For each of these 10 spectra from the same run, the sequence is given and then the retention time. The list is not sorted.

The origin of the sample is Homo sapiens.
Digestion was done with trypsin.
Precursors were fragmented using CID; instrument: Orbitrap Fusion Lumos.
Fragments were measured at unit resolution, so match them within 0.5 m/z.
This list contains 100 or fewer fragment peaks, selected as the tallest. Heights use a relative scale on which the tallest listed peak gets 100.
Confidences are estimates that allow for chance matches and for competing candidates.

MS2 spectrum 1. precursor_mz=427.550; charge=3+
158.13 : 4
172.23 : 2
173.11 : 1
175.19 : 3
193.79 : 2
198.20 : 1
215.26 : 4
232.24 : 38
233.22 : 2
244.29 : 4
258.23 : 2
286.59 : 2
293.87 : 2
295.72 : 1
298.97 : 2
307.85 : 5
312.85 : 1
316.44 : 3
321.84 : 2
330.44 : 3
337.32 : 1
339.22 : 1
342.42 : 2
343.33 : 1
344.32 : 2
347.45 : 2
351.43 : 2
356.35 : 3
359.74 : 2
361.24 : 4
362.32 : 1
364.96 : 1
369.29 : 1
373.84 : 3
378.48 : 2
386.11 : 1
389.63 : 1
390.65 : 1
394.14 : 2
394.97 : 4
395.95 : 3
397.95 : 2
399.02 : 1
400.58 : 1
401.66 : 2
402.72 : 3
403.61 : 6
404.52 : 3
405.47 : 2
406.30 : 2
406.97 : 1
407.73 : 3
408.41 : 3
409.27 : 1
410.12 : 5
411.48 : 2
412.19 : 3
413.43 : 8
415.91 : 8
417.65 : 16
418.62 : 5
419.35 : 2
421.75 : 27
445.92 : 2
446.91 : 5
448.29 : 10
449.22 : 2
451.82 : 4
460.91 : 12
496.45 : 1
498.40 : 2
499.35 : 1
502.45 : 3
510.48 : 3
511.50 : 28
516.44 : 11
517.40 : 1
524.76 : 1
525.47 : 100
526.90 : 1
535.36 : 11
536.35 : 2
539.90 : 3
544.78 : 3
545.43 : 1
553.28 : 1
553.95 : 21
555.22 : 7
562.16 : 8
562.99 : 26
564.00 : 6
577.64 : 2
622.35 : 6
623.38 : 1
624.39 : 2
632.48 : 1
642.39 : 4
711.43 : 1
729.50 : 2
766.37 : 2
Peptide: [TMT6plex]-REGSSSSEGR, almost certain
Ion assignments:
y1 +R: 175.19
y2 +G: 232.24
y3 +E: 361.24
y4 +S: 448.29
y5 +S: 535.36
y6 +S: 622.35
y8 +GS: 766.37
b5^2: 373.84
b6^2 +S: 417.65
b7^2 +S: 460.91
b8^2 +E: 525.47
b9^2 +G: 553.95
b8-H2O^2: 516.44
prec-H2O^3: 421.75
y3+i: 362.32
y4+i: 449.22
y5+i: 536.35
y6+i: 623.38
tR = 9.1 min

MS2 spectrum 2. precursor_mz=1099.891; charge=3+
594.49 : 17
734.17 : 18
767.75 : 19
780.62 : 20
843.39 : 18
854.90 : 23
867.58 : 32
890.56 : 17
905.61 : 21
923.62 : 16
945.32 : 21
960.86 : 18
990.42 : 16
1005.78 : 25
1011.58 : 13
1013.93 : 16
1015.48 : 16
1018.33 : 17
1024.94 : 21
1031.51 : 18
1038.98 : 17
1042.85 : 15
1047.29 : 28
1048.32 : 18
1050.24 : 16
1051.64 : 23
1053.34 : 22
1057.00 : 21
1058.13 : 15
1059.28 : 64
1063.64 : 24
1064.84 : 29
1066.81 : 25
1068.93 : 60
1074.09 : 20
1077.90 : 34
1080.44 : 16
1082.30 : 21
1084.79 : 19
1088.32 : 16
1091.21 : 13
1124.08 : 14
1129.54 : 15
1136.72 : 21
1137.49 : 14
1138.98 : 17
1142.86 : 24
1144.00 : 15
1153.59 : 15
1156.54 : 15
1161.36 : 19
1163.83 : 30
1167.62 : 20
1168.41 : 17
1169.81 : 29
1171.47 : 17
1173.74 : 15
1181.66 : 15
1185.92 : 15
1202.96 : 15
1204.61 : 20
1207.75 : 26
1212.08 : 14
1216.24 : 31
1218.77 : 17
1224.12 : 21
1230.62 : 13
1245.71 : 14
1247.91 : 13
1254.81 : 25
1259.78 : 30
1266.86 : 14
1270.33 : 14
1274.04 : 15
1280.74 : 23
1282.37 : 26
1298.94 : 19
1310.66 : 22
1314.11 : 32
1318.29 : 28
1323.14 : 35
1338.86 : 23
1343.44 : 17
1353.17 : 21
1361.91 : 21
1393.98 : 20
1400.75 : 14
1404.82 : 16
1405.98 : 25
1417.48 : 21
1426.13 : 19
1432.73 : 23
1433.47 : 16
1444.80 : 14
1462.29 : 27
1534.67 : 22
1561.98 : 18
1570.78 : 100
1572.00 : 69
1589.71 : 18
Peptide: [TMT6plex]-GFTSLGMEEERIETAQQFFSWFAK[TMT6plex], almost certain
Ion assignments:
y3 +FAK[TMT6plex]: 594.49
y4 +W: 780.62
y5 +S: 867.58
y11: 1589.71
y15^2: 1059.28
y19^2: 1282.37
y20^2 +L: 1338.86
y22^2 +TS: 1432.73
b7: 923.62
b9 +EE: 1181.66
b10 +E: 1310.66
b13^2 +RIE: 854.90
b17^2: 1068.93
b18^2 +F: 1142.86
b19^2 +F: 1216.24
b20^2 +S: 1259.78
b22^2 +WF: 1426.13
b14^2 or b7-H2O: 905.61
tR = 154.0 min

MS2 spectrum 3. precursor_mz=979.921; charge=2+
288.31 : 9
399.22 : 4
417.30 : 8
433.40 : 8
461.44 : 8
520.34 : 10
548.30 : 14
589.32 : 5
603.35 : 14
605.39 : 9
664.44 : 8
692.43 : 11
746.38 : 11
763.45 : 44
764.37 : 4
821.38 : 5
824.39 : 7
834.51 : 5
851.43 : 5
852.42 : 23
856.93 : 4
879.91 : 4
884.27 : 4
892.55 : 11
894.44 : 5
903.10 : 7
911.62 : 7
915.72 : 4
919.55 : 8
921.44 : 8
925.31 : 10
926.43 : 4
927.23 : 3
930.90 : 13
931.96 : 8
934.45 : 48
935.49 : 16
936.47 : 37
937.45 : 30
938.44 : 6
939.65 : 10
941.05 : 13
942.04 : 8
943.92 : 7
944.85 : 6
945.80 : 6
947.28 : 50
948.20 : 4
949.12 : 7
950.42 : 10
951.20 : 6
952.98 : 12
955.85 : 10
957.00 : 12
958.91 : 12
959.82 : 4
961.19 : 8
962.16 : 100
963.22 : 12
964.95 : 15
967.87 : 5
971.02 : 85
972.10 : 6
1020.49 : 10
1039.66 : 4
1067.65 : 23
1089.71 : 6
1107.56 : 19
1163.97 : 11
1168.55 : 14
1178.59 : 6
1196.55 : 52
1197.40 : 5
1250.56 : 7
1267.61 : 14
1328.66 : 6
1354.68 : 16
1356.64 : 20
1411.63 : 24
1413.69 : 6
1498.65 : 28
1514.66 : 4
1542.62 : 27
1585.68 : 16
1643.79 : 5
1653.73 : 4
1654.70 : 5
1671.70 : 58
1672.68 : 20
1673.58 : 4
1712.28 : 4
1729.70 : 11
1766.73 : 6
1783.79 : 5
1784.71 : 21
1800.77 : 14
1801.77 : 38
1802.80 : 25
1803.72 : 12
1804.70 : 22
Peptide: [TMT6plex]-GSSSGSC[Carbamidomethyl]SQEC[Carbamidomethyl]GEELR, almost certain
Ion assignments:
y2 +LR: 288.31
y3 +E: 417.30
y5 +GE: 603.35
y6 +C[Carbamidomethyl]: 763.45
y7 +E: 892.55
y8 +Q: 1020.49
y9 +S: 1107.56
y10 +C[Carbamidomethyl]: 1267.61
y11 +S: 1354.68
y12 +G: 1411.63
y13 +S: 1498.65
y14 +S: 1585.68
y15 +S: 1672.68
b3 +[TMT6plex]-GSS: 461.44
b4 +S: 548.30
b5 +G: 605.39
b6 +S: 692.43
b7 +C[Carbamidomethyl]: 852.42
b9 +SQ: 1067.65
b10 +E: 1196.55
b11 +C[Carbamidomethyl]: 1356.64
b12 +G: 1413.69
b13 +E: 1542.62
b14 +E: 1671.70
b15 +L: 1784.71
y3-H2O: 399.22
y6-NH3: 746.38
y10-NH3: 1250.56
b7-H2O: 834.51
b8-H2O: 921.44
b10-H2O: 1178.59
b14-H2O: 1653.73
b15-H2O: 1766.73
a3: 433.40
a4: 520.34
a6: 664.44
a7: 824.39
a10: 1168.55
a11: 1328.66
a13: 1514.66
a14: 1643.79
prec-H2O^2: 971.02
y6+i: 764.37
b10+i: 1197.40
y15+i: 1673.58
tR = 27.6 min

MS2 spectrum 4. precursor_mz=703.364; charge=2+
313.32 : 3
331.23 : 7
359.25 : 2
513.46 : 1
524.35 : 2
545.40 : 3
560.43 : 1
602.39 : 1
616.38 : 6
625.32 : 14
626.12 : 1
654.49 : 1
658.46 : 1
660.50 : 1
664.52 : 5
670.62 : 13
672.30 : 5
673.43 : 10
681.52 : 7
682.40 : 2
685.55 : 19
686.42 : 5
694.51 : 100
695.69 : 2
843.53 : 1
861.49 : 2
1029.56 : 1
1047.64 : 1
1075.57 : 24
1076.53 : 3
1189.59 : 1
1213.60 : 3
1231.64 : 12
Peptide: [TMT6plex]-EGEATATADRR, almost certain
Ion assignments:
y10^2: 524.35
b1 +[TMT6plex]-E: 359.25
b3 +GE: 545.40
b4 +A: 616.38
b9: 1075.57
b10 +R: 1231.64
y2-H2O: 313.32
y6-NH3: 672.30
y10-H2O: 1029.56
b10-H2O: 1213.60
prec-H2O^2: 694.51
b9+i: 1076.53
tR = 17.3 min

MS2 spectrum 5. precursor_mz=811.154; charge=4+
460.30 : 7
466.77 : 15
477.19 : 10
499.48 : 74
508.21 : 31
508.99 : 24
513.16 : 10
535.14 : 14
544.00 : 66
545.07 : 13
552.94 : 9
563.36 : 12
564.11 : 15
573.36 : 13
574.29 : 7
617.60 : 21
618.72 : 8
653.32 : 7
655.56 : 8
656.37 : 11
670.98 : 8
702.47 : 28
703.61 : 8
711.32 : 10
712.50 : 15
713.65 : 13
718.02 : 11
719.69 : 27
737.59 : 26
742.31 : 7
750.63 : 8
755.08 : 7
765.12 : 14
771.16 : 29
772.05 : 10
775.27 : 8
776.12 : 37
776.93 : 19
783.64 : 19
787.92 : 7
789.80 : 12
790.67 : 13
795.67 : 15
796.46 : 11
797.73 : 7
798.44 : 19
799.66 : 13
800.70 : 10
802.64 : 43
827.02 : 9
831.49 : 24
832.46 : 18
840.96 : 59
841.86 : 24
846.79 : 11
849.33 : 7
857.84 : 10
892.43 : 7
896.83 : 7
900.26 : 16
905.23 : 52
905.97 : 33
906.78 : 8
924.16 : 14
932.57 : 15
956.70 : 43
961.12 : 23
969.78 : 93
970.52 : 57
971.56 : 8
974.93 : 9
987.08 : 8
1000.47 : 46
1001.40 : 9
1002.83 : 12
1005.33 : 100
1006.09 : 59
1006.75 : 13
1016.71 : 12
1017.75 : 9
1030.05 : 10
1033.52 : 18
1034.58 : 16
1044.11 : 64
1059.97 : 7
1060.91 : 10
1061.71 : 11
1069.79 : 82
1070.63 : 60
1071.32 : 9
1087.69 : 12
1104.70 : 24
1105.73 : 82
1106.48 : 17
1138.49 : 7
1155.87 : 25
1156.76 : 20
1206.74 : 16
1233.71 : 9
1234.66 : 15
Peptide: [TMT6plex]-TELEETTAEAEEEIQALTAHRDEIQR, almost certain
Ion assignments:
y11^2: 655.56
y13^2 +IQ: 776.12
y15^2 +EE: 905.23
y16^2 +E: 969.78
y17^2 +A: 1005.33
y18^2 +E: 1069.79
y20^2 +TA: 1155.87
b2 +[TMT6plex]-TE: 460.30
b3 +L: 573.36
b4 +E: 702.47
b5 +E: 831.49
b6 +T: 932.57
b7 +T: 1033.52
b8 +A: 1104.70
b9 +E: 1233.71
b16^2: 1002.83
b4+i: 703.61
tR = 137.9 min

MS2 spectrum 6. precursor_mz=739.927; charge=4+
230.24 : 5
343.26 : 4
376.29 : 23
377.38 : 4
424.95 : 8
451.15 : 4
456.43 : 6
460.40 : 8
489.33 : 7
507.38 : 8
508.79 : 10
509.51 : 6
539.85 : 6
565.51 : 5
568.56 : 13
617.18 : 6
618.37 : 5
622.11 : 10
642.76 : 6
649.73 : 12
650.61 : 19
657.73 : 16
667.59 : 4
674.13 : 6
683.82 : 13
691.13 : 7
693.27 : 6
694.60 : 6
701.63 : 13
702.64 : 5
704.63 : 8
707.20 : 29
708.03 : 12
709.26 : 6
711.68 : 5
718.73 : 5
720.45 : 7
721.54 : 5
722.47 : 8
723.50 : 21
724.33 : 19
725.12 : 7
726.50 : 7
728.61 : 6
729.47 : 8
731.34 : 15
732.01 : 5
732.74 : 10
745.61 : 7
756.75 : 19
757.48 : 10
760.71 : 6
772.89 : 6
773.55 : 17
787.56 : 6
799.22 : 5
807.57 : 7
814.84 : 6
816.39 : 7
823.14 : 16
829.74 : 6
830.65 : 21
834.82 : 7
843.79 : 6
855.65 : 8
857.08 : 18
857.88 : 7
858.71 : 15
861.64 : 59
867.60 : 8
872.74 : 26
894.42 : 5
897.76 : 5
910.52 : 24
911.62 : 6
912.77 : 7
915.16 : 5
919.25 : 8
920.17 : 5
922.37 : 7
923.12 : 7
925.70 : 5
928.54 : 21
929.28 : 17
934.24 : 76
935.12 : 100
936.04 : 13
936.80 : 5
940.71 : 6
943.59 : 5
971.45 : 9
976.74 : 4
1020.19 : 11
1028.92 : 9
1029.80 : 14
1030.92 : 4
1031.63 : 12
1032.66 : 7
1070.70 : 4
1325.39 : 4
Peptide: [TMT6plex]-IISSDRDLLAVVFYGTEK[TMT6plex]DK[TMT6plex], almost certain
Ion assignments:
y1 +K[TMT6plex]: 376.29
y3^2 +K[TMT6plex]D: 424.95
y6^2 +GTE: 568.56
y8^2 +FY: 723.50
y13^2: 971.45
y14^2 +D: 1028.92
b1 +[TMT6plex]-I: 343.26
b2 +I: 456.43
b5 +SSD: 745.61
b7^2 +RD: 508.79
b9^2 +LL: 622.11
b10^2 +A: 657.73
b11^2 +V: 707.20
b12^2 +V: 756.75
b19^3: 861.64
y1+i: 377.38
tR = 141.7 min

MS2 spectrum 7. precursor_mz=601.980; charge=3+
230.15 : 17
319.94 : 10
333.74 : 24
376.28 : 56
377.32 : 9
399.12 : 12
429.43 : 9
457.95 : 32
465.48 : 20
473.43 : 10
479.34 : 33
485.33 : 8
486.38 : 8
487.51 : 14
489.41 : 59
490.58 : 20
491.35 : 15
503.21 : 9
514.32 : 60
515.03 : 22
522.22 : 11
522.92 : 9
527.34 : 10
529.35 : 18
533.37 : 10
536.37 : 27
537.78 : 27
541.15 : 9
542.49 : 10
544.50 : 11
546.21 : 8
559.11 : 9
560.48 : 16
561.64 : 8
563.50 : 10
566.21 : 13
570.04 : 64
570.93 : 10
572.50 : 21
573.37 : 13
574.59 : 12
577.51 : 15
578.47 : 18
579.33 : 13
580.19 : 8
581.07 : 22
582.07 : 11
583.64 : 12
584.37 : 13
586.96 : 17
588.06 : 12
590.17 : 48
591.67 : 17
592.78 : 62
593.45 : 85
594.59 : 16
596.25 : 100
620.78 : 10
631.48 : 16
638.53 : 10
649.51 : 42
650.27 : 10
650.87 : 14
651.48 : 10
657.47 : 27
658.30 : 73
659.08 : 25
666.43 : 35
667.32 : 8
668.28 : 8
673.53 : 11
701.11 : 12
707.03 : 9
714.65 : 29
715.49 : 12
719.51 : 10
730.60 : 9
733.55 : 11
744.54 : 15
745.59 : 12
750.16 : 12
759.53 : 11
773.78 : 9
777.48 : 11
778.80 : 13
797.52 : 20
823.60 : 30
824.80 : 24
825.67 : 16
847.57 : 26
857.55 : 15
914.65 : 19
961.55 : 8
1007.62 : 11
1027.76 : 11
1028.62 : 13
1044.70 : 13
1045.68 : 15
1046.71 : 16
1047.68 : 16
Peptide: [TMT6plex]-WIHMC[Carbamidomethyl]NEDIK[TMT6plex], almost certain
Ion assignments:
y1 +K[TMT6plex]: 376.28
y2 +I: 489.41
y4 +ED: 733.55
y5 +N: 847.57
y6 +C[Carbamidomethyl]: 1007.62
y7^2 +M: 570.04
b2 +[TMT6plex]-WI: 529.35
b3 +H: 666.43
b4 +M: 797.52
b5^2 +C[Carbamidomethyl]: 479.34
b6^2 +N: 536.37
b8^2 +ED: 658.30
b8-H2O^2: 649.51
y8^2 or a3: 638.53
prec-H2O^3: 596.25
y1+i: 377.32
y2+i: 490.58
b3+i: 667.32
tR = 93.7 min

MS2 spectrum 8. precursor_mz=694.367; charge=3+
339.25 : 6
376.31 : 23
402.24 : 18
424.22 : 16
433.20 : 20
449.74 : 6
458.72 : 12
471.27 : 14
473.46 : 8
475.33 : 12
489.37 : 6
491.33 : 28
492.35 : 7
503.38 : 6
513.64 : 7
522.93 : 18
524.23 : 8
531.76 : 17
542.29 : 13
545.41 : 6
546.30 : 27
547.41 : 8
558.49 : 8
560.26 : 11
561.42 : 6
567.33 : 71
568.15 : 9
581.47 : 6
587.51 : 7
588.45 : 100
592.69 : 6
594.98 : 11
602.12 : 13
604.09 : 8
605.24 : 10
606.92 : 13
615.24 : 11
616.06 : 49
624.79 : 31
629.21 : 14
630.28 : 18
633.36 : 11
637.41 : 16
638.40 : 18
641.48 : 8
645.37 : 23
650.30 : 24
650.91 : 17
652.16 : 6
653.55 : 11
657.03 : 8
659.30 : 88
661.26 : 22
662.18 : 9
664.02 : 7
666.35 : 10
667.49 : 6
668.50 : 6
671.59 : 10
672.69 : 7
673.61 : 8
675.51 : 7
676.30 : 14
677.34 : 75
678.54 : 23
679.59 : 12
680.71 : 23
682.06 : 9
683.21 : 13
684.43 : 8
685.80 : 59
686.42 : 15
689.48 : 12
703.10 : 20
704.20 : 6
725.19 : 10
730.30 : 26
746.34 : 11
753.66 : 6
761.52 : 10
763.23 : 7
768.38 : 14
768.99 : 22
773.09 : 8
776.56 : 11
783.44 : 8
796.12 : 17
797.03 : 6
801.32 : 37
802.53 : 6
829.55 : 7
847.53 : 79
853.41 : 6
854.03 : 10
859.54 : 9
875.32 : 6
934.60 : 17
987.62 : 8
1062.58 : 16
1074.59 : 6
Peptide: [Acetyl]-ADFGISAGQFVAVVWDK[TMT6plex], almost certain
Ion assignments:
y1 +K[TMT6plex]: 376.31
y2 +D: 491.33
y3 +W: 677.34
y3^2: 339.25
y4 +V: 776.56
y10^2: 689.48
y11^2 +A: 725.19
y12^2 +S: 768.38
b4: 433.20
b5 +I: 546.30
b6 +S: 633.36
b12^2: 604.09
b13^2 +V: 653.55
b14^2 +V: 703.10
b15^2 +W: 796.12
y2+i: 492.35
b5+i: 547.41
tR = 167.1 min

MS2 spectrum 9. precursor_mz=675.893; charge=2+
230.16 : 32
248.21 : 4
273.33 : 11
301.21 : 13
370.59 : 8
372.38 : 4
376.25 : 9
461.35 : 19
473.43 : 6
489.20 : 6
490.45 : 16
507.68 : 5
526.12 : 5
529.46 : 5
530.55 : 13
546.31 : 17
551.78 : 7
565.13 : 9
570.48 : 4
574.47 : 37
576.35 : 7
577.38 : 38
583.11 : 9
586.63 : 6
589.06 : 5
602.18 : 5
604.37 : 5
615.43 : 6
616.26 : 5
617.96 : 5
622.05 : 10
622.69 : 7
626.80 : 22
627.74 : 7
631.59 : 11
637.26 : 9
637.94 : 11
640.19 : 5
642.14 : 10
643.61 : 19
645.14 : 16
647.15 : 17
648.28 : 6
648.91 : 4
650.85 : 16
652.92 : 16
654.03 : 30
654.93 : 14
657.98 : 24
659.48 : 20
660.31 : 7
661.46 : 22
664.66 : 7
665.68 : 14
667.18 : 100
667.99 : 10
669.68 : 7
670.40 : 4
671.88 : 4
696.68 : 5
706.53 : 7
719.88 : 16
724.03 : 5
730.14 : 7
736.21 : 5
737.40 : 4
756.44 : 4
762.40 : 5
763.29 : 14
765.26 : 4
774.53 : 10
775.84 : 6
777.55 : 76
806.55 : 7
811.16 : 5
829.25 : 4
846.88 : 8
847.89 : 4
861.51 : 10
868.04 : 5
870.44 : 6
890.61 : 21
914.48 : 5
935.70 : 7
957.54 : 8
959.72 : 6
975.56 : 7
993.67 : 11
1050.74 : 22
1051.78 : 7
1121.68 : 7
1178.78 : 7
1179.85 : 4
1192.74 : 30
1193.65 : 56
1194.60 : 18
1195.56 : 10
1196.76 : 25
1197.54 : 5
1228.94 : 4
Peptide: [TMT6plex]-AC[Carbamidomethyl]ITVSNK[TMT6plex], highly likely
Ion assignments:
y1 +K[TMT6plex]: 376.25
y2 +N: 490.45
y3 +S: 577.38
y5 +TV: 777.55
y6 +I: 890.61
y7 +C[Carbamidomethyl]: 1050.74
b1 +[TMT6plex]-A: 301.21
b2 +C[Carbamidomethyl]: 461.35
b3 +I: 574.47
b5 +TV: 774.53
b6 +S: 861.51
b7 +N: 975.56
y2-NH3: 473.43
y4-NH3: 659.48
b5-H2O: 756.44
b7-H2O: 957.54
a1: 273.33
a3: 546.31
prec-H2O^2: 667.18
y4-NH3+i: 660.31
y7+i: 1051.78
tR = 52.0 min

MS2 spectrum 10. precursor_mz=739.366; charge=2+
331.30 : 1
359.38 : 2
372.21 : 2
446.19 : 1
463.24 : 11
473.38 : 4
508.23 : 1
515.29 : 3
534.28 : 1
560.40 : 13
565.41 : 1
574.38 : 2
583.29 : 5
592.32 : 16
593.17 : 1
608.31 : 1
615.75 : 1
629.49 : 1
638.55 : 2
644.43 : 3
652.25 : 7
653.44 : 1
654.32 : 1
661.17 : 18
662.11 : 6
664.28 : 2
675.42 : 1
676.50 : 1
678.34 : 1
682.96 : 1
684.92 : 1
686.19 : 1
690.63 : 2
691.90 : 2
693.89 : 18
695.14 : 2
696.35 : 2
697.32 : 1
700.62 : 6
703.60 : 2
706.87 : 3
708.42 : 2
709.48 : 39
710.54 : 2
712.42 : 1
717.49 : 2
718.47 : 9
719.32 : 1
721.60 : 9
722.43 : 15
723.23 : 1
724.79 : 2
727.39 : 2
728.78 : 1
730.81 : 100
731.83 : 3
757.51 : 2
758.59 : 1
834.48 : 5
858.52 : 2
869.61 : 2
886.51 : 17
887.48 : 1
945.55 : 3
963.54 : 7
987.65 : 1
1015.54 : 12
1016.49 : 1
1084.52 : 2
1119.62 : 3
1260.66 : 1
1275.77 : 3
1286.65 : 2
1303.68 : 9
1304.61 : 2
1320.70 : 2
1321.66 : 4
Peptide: [TMT6plex]-ERELEEC[Carbamidomethyl]QR, almost certain
Ion assignments:
y3 +C[Carbamidomethyl]QR: 463.24
y4 +E: 592.32
y6 +LE: 834.48
y7 +E: 963.54
y8 +R: 1119.62
y8^2: 560.40
b2 +[TMT6plex]-ER: 515.29
b3 +E: 644.43
b4 +L: 757.51
b5 +E: 886.51
b6 +E: 1015.54
b8 +C[Carbamidomethyl]Q: 1303.68
y7-H2O: 945.55
y7-H2O^2: 473.38
a8: 1275.77
prec-H2O^2: 730.81
y4+i: 593.17
b4+i: 758.59
b5+i: 887.48
b6+i: 1016.49
b8+i: 1304.61
tR = 24.6 min